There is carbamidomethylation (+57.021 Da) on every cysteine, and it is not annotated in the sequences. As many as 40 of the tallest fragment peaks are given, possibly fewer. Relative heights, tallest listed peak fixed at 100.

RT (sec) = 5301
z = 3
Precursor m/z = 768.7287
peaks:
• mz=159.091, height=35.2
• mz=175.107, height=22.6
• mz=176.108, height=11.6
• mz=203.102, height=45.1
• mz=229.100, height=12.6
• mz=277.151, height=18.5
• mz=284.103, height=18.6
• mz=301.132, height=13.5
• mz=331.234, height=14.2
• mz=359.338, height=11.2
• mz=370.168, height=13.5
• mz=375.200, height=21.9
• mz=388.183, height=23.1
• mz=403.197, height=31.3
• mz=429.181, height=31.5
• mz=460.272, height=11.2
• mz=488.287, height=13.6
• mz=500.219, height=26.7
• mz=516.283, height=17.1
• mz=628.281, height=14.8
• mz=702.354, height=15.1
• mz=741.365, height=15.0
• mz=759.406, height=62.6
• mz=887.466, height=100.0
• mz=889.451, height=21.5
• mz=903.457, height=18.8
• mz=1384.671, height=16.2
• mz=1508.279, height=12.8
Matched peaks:
y3 331.23
y4 460.27
y7 759.41
y9 887.47
b2 203.10
b4 388.18
b9 903.46
b4-H2O 370.17
a2 175.11
int PM 229.10
int PTGF 403.20
int PMAE 429.18
int PMAEA 500.22
int PTGFI 516.28
imm W 159.09
Sequence: TTGQPTGFIWNTIGAPMAEAIK
Conf.: 90%
Modifications: none; Elemental formula: C104H162N26O31S; Calculated mass: 2303.1620 Da; Error: +1.0 ppm; Backbone bonds with an ion: 7 of 21; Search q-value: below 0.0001; Species: Streptococcus pneumoniae; Precursor neutral mass: 2303.164 Da; Order taken from the database: G3-Q4, P5-I9, W10-I13, G14-A15, P16-A18, A20-K22

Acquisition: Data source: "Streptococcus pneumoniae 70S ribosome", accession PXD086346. The sample under study is from Streptococcus pneumoniae TIGR4. Proteolytic enzyme: trypsin. The experiment used Q Exactive HF as its mass spectrometer.